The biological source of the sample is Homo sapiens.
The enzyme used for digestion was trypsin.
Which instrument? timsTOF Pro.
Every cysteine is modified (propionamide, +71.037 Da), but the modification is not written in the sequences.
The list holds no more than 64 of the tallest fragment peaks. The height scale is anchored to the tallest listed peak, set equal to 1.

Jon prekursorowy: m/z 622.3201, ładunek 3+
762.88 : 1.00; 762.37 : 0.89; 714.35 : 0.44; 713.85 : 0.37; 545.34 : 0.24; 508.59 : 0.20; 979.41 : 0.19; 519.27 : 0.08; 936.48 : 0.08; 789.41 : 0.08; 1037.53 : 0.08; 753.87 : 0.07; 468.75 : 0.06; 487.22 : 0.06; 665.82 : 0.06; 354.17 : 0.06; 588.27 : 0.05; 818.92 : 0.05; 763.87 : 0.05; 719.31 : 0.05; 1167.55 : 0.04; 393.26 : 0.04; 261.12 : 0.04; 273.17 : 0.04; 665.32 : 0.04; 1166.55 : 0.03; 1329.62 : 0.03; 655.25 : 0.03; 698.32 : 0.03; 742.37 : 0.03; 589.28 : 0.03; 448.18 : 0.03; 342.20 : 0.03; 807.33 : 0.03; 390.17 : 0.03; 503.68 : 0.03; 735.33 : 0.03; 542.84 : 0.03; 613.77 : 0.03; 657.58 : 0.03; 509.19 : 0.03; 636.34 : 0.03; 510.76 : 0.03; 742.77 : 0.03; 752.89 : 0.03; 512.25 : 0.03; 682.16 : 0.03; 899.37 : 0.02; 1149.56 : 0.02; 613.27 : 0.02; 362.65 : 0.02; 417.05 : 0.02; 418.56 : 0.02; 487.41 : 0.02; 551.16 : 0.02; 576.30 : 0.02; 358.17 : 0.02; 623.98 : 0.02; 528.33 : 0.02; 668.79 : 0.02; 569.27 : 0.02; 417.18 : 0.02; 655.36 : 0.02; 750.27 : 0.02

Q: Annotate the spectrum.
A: 261.12 = PY internal | 273.17 = y4^2 | 342.20 = b3 | 468.75 = y7^2 | 487.22 = PPYE internal | 508.59 = y12^3 | 519.27 = y8^2 | 545.34 = y4 | 588.27 = PPYET internal | 665.32 = y10^2 | 665.82 = y10^2+i | 713.85 = y11^2 | 714.35 = y11^2+i | 735.33 = PPYETF internal | 762.37 = y12^2 | 762.88 = y12^2+i | 789.41 = y6 | 818.92 = y13^2 | 936.48 = y7 | 1037.53 = y8 | 1149.56 = y9-NH3

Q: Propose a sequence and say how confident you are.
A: LDLPPYETFEDLREK - 99%